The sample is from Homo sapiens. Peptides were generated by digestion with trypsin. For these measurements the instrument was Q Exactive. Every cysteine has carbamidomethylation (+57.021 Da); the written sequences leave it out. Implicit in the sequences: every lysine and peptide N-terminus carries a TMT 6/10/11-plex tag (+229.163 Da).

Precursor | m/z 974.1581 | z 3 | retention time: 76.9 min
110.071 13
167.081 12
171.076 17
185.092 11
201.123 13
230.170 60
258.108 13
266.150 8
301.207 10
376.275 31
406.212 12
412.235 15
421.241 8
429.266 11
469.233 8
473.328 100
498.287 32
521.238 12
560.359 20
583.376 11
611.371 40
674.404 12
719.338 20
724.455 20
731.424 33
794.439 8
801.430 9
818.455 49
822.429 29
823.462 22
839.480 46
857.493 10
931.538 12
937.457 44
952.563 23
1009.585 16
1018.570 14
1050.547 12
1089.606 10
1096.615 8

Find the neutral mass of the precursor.
The expression (m/z − 1.00728) × 3 evaluates to 2919.452 Da.

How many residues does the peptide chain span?
It contains 25 residues.

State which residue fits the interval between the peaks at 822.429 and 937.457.
Gap of 115.028 observed, consistent with residue mass 115.027 for aspartate (D).

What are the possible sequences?
- AQS(+79.97)LIDLGSSSSTSSTASLSGNSPK 0.99

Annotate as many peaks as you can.
167.081 -> int. SP-H2O | 185.092 -> int. SP | 201.123 -> int. SL | 230.170 -> cleaved tag | 301.207 -> b(1) | 376.275 -> y(1) | 412.235 -> b(2)-NH3 | 429.266 -> b(2) | 473.328 -> y(2) | 498.287 -> b(3)-H3PO4 | 560.359 -> y(3) | 611.371 -> b(4)-H3PO4 | 674.404 -> y(4) | 724.455 -> b(5)-H3PO4 | 731.424 -> y(5) | 794.439 -> a(5) | 801.430 -> y(6)-NH3 | 818.455 -> y(6) | 822.429 -> b(5) | 839.480 -> b(6)-H3PO4 | 931.538 -> y(7) | 937.457 -> b(6) | 952.563 -> b(7)-H3PO4 | 1009.585 -> b(8)-H3PO4 | 1018.570 -> y(8) | 1050.547 -> b(7) | 1089.606 -> y(9) | 1096.615 -> b(9)-H3PO4

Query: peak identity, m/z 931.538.
Ion: y(7). m/z: 931.538. Corresponds to the last 7 residues (LSGNSPK), charge 1+.

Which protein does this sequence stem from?
Intersectin-2 (ITSN2, Q9NZM3), residues 208 to 232.

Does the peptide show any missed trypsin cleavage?
No missed cleavages.